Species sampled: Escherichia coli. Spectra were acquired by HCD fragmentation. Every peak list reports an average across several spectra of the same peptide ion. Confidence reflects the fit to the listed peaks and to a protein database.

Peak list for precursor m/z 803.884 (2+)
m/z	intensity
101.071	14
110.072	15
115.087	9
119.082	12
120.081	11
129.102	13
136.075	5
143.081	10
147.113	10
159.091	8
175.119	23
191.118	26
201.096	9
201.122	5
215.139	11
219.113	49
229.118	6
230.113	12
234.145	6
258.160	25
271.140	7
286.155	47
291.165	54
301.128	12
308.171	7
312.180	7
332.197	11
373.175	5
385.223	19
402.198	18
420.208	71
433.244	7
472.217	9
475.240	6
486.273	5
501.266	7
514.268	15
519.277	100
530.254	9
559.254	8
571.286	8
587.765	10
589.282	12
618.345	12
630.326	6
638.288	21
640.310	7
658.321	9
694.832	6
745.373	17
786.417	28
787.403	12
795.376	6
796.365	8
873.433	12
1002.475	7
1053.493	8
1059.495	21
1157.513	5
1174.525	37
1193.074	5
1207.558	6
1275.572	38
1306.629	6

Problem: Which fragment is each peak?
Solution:
219.113  b2
1275.572  y11
1174.525  y10
191.118  a2
175.119  y1
638.288  y11++
1059.495  y9
745.373  y6
110.072  immonium H
101.071  immonium Q
873.433  y7
589.282  y4
120.081  immonium F
332.197  b3
587.765  y10++
530.254  y9++
271.140  internal-GVN
312.180  y2
1002.475  y8
433.244  b4
694.832  y12++
795.376  precursor-NH3++
475.240  y3
136.075  immonium Y

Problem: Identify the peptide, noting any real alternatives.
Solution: AFITN[Deamidated]GEQGVNYHR (99%)